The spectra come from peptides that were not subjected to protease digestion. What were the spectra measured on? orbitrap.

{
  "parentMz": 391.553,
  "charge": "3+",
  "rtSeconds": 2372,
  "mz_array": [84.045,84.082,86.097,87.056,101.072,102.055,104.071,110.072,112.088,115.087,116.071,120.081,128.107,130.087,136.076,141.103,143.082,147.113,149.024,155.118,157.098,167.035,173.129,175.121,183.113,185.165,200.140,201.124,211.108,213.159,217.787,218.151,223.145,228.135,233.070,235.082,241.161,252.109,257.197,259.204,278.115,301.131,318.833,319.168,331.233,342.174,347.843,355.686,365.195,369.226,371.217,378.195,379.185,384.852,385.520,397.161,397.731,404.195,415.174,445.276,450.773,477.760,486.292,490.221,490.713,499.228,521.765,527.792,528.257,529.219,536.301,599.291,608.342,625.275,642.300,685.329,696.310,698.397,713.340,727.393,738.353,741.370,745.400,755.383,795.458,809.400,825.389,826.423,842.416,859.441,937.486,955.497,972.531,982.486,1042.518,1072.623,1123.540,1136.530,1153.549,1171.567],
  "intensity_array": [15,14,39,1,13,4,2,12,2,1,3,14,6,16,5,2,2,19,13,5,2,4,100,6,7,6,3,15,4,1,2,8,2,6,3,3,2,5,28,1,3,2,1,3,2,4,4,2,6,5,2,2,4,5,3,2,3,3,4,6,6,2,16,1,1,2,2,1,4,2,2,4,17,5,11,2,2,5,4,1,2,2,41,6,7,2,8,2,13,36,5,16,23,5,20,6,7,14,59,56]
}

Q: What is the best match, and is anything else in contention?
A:
- TVINHYNLAK, probability 0.99

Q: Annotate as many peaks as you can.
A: 147.113 y1 | 218.151 y2 | 331.233 y3 | 445.276 y4 | 223.145 y4^2 | 608.342 y5 | 745.400 y6 | 859.441 y7 | 972.531 y8 | 536.301 y9^2 | 201.124 b2 | 842.416 b7 | 955.497 b8 | 130.087 y1-17 | 200.140 y2-18 | 527.792 y9-17^2 | 183.113 b2-18 | 355.686 b6-18^2 | 825.389 b7-17 | 937.486 b8-18 | 173.129 a2 | 185.165 int(VI-28) | 213.159 int(VI) | 228.135 int(IN) | 252.109 int(NH) | 278.115 int(YN) | 301.131 int(HY) | 365.195 int(INH) | 415.174 int(NHY) | 528.257 int(INHY) | 529.219 int(NHYN) | 84.082 Imm-K-17 | 86.097 Imm-L/I | 87.056 Imm-N | 110.072 Imm-H | 136.076 Imm-Y

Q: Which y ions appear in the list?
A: y1, y2, y3, y4, y5, y6, y7, y8 and y9.

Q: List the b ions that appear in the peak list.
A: b2, b7 and b8.

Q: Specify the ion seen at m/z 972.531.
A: That peak, m/z 972.531, is y8: the last 8 residues (INHYNLAK), charge 1+.

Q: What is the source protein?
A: Neuronal vesicle trafficking-associated protein 1 (NSG1, P42857), residues 145 to 154.